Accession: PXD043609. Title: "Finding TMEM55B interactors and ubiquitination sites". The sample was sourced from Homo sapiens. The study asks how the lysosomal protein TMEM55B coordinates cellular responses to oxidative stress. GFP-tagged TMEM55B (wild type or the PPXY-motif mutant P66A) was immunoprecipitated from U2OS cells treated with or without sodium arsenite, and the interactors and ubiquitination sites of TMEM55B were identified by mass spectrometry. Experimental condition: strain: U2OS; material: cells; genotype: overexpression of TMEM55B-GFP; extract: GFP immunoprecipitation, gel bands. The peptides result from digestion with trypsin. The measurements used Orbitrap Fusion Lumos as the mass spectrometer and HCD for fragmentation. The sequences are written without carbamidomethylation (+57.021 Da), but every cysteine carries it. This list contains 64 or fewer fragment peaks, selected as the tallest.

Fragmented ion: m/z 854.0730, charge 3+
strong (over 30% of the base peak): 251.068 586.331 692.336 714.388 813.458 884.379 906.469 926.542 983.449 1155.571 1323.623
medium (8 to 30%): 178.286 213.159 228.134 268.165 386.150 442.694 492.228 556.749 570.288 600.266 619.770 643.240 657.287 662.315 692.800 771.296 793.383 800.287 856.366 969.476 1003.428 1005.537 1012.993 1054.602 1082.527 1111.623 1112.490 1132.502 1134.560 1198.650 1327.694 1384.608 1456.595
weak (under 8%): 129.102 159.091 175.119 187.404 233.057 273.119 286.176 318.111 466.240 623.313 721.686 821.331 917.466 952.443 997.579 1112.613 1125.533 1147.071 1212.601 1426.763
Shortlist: {"LGGDVQSPNCPSEDVVITPESFGR": 0.90}
Mods: only the fixed ones | Elemental formula: C108H170N30O40S | Monoisotopic mass: 2559.1911 Da | Mass error: +2.4 ppm | Share of listed intensity explained: 14% | Taxon: Homo sapiens | Precursor neutral mass: 2559.197 Da | Residues the ladder does not order: L1-G3, D4-Q6, P8-D14, P19-E20, S21-G23
Peak identities:
* 175.119 = y1 +R
* 466.240 = y4 +SFG
* 692.336 = y6 +PE
* 793.383 = y7 +T
* 906.469 = y8 +I
* 1005.537 = y9 +V
* 952.443 = y17 2+
* 228.134 = b3 +LGG
* 570.288 = b6 +DVQ
* 1456.595 = b14